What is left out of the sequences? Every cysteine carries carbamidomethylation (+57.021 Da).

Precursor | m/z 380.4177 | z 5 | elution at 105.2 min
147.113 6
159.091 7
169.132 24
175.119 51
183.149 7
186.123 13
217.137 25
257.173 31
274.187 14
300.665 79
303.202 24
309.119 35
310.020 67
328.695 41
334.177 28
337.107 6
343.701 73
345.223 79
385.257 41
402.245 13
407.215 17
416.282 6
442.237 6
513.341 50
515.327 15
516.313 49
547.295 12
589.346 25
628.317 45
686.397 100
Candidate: RKGDNLELTGKPPFAVR (prob. 0.90)
PTMs: none | Molecular formula: C84H140N26O24 | Theoretical neutral mass: 1897.0534 Da | Precursor mass error: -0.7 ppm | Matched intensity: 39% | Bonds covered: 6 of 16 | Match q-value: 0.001 | Protein's organism: Pseudomonas putida | Measured neutral mass: 1897.052 Da
What each peak is: y6+ at 686.397; y3+ at 345.223; y6++ at 343.701; y1+ at 175.119; b6-NH3++ at 334.177; y5+ at 589.346; b7++ at 407.215; y2+ at 274.187

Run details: The sample analysed here came from Pseudomonas putida KT2440. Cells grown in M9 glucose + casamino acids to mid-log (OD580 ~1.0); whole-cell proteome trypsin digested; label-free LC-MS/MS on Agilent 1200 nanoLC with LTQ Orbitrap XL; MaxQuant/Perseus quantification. Sample conditions: strain: PaW85 (KT2440 isogenic); material: whole cells; genotype: truA deletion; medium: M9 glucose + casamino acids; time: mid-log phase. Digestion enzyme: trypsin. Data were collected on LTQ Orbitrap XL.